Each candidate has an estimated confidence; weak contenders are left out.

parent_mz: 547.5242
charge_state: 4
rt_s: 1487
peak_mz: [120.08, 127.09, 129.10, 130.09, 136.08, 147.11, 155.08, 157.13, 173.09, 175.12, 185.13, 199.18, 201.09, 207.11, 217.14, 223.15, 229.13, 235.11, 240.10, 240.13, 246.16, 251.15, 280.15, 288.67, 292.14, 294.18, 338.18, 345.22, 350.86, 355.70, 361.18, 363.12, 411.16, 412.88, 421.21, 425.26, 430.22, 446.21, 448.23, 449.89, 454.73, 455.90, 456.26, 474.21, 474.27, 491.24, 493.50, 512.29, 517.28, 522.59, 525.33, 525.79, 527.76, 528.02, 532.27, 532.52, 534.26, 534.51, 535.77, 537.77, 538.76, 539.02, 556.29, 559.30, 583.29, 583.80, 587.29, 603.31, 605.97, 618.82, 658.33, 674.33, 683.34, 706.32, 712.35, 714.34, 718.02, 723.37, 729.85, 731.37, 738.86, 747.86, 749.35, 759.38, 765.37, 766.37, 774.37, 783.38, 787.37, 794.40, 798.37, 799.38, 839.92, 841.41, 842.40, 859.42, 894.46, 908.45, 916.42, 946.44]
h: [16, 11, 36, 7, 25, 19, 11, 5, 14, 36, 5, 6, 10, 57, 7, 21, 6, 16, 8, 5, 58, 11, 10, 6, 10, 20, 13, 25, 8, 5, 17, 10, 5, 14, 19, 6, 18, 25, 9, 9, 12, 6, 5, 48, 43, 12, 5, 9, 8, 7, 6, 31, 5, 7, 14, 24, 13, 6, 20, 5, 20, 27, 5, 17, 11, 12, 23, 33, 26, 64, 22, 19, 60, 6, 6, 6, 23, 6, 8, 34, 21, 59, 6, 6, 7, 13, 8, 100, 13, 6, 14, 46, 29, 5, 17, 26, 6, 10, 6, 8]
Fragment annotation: 175.12 -> y1 +R | 246.16 -> y2 +A | 345.22 -> y3 +V | 474.27 -> y4 +E | 603.31 -> y5 +E | 766.37 -> y6 +Y | 894.46 -> y7 +K | 525.79 -> y8^2+ +R | 350.86 -> y8^3+ | 583.29 -> y9^2+ +D | 618.82 -> y10^2+ +A | 412.88 -> y10^3+ | 683.34 -> y11^2+ +E | 455.90 -> y11^3+ | 747.86 -> y12^2+ +E | 783.38 -> y13^2+ +A | 522.59 -> y13^3+ | 839.92 -> y14^2+ +I | 908.45 -> y15^2+ +H | 605.97 -> y15^3+ | 454.73 -> y15^4+ | 229.13 -> y2-17 | 456.26 -> y4-18 | 517.28 -> y8-17^2+ | 674.33 -> y11-18^2+ | 738.86 -> y12-18^2+ | 774.37 -> y13-18^2+ | 491.24 -> b4-18 | 338.18 -> b6-18^2+ | 157.13 -> internal IA-28 | 173.09 -> internal AE-28 | 185.13 -> internal IA | 201.09 -> internal AE | 223.15 -> internal HI-28 | 251.15 -> internal HI | 136.08 -> Imm-Y
Suggested sequence: [Carbamyl]-EAKHIAEEADRKYEEVAR 0.98
Chemical formula: C92H147N29O33 | Error: -1.8 ppm | Explained intensity: 48%

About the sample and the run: Sample organism: Homo sapiens. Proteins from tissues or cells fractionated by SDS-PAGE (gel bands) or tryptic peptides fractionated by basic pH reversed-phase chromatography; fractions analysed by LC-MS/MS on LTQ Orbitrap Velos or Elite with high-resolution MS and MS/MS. Sample conditions: clinical group: histologically normal; time: adult; material: natural killer cells; extract: basic reversed-phase peptide fractionation; method: basic reversed-phase fractionation, LTQ Orbitrap Elite; fraction: 15. The enzyme used for digestion was trypsin. Fragmentation method: HCD.